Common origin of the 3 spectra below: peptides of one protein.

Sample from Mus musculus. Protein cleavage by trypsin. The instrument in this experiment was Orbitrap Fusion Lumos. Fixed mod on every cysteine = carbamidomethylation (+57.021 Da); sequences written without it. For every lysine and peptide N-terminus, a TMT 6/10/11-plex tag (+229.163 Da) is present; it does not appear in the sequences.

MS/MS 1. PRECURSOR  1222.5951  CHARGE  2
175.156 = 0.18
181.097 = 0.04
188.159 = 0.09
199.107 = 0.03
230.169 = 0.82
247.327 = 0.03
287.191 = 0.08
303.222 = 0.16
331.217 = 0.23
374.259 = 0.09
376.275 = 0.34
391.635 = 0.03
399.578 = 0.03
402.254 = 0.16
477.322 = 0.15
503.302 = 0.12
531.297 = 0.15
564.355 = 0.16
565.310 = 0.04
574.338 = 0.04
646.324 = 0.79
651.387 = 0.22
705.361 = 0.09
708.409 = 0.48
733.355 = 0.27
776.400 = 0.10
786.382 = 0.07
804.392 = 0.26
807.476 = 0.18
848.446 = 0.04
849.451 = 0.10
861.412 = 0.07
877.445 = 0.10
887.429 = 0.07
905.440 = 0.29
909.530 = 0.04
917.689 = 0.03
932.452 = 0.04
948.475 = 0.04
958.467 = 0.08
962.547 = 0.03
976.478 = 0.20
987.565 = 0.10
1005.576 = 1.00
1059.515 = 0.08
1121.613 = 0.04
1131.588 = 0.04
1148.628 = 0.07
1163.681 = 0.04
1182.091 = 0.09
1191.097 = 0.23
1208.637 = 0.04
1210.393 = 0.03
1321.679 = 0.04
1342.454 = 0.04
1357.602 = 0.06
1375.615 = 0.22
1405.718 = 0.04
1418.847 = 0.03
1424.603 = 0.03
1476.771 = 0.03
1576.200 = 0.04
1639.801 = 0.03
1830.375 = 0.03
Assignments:
mz,ion
1005.576,y8
230.169,tag ion
646.324,b4
708.409,y5
376.275,y1
905.440,b7
733.355,b5
804.392,b6
331.217,b1
651.387,y4
1375.615,b12-CH4SO
976.478,b8
807.476,y6
402.254,b2
303.222,a1
564.355,y3
477.322,y2
531.297,b3
503.302,a3
987.565,y8-H2O
877.445,a7
776.400,a6
374.259,a2
705.361,a5
958.467,b8-H2O
1059.515,b9-CH4SO
887.429,b7-H2O
786.382,b6-H2O
1321.679,y11
181.097,int. PT-H2O
199.107,int. PT
First choice: TAEDSATAM[Oxidation]NSDPTVGSSTK - 99%

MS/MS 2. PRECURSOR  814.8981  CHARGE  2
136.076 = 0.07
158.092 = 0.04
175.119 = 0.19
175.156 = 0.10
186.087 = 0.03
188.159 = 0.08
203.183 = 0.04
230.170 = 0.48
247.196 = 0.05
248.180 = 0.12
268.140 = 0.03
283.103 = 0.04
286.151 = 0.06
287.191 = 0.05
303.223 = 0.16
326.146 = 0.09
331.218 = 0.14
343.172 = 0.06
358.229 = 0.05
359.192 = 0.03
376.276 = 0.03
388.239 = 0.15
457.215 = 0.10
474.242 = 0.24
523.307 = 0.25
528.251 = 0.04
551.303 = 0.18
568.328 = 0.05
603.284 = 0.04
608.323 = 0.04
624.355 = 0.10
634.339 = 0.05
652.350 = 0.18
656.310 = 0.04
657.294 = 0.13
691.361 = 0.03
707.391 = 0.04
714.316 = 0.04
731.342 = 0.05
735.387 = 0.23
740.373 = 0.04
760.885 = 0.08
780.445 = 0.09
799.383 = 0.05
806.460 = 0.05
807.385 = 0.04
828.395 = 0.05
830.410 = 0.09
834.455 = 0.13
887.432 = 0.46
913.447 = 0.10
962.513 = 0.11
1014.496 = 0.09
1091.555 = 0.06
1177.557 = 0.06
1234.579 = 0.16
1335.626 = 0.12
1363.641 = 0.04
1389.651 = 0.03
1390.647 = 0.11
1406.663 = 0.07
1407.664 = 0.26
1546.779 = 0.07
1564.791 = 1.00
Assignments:
mz,ion
230.170,tag ion
523.307,a3
474.242,y4
735.387,b5-CH4SO
175.119,y1
551.303,b3
652.350,b4
1234.579,y11-CH4SO
303.223,a1
388.239,b2
331.218,b1
834.455,b6-CH4SO
962.513,b7-CH4SO
624.355,a4
457.215,y4-NH3
913.447,y8-CH4SO
1014.496,y9-CH4SO
830.410,y7
136.076,immonium Y
343.172,y3-NH3
1091.555,b8-CH4SO
1177.557,y10-CH4SO
286.151,y2-NH3
799.383,b5
731.342,y6
634.339,b4-H2O
158.092,y1-NH3
714.316,y6-NH3
603.284,y5
First choice: TGYTM[Oxidation]VQENGQR - 99%

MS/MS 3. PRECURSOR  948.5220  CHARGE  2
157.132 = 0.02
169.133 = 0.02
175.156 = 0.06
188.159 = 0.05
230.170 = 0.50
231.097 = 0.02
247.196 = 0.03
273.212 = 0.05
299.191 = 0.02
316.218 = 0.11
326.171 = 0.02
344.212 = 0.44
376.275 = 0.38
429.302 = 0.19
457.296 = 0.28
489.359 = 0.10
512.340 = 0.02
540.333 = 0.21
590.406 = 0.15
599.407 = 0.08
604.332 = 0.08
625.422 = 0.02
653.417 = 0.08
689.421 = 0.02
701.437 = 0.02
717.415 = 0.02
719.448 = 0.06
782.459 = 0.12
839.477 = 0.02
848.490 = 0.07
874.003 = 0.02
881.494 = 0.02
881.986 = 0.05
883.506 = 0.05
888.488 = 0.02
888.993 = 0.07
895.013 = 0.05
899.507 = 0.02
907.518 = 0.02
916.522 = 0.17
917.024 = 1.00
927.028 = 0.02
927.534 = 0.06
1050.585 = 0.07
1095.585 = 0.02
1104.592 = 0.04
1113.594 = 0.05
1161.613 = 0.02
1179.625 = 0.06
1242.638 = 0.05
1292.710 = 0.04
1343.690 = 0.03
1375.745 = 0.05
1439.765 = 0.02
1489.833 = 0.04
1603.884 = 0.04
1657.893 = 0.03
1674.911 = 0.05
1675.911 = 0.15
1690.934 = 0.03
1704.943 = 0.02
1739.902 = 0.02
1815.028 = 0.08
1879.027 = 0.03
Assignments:
mz,ion
230.170,tag ion
344.212,b1
376.275,y1
457.296,b2
540.333,b3-CH4SO
429.302,a2
916.522,precursor-CH4SO 2+
590.406,y3
782.459,b5-CH4SO
316.218,a1
489.359,y2
653.417,b4-CH4SO
604.332,b3
1050.585,y7
848.490,y5
719.448,y4
1179.625,y8
1375.745,y10-CH4SO
1113.594,b8-CH4SO
883.506,b6-CH4SO
1242.638,b9-CH4SO
1292.710,y9
1343.690,b10-CH4SO
689.421,a4
701.437,y4-H2O
717.415,b4
1161.613,y8-H2O
First choice: NLM[Oxidation]IETTEETIK - 99%

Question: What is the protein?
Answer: RNA-binding protein 47 (Rbm47, Q91WT8).

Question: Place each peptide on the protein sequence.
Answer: TAEDSATAMNSDPTVGSSTK (2-21), TGYTMVQENGQR (42-53), NLMIETTEETIK (252-263).

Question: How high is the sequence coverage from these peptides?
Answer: They cover 7% of the protein, 44 of its 590 residues.